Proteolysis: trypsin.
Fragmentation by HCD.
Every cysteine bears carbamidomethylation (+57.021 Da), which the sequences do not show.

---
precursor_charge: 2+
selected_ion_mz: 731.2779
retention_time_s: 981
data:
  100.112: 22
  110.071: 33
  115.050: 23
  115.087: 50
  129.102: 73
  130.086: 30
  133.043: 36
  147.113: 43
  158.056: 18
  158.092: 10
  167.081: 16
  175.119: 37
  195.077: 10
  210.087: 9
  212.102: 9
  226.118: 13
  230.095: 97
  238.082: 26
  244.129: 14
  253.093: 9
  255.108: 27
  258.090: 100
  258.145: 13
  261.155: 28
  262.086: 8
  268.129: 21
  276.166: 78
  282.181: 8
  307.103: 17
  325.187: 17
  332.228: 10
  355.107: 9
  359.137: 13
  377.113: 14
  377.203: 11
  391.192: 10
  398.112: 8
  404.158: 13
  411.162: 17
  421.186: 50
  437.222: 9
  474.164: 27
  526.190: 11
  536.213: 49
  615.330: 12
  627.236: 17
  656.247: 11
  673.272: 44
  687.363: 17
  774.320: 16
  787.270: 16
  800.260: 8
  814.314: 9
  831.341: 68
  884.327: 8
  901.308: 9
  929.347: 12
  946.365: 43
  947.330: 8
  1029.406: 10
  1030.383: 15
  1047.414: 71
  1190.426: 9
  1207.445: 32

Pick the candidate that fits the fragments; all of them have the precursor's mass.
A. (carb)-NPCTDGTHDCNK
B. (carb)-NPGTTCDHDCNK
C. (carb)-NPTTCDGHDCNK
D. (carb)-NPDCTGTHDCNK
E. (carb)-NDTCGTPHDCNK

A.

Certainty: 99%
Fragment assignments: 110.071 [Imm-H]; 129.102 [y1-H2O]; 130.086 [y1-NH3]; 133.043 [Imm-C(cam)]; 147.113 [y1]; 158.056 [b1]; 230.095 [int. PC-CO]; 238.082 [b2-NH3]; 244.129 [y2-NH3]; 253.093 [int. HD]; 255.108 [b2]; 258.090 [int. PC]; 261.155 [y2]; 262.086 [int. CT]; 359.137 [int. PCT]; 377.113 [int. CTD]; 398.112 [b3-NH3]; 404.158 [y3-NH3]; 411.162 [int. DGTH]; 421.186 [y3]; 474.164 [int. PCTD]; 536.213 [y4]; 656.247 [y5-NH3]; 673.272 [y5]; 774.320 [y6]; 814.314 [y7-NH3]; 831.341 [y7]; 929.347 [y8-NH3]; 946.365 [y8]; 1029.406 [y9-H2O]; 1030.383 [y9-NH3]; 1047.414 [y9]; 1190.426 [y10-NH3]; 1207.445 [y10]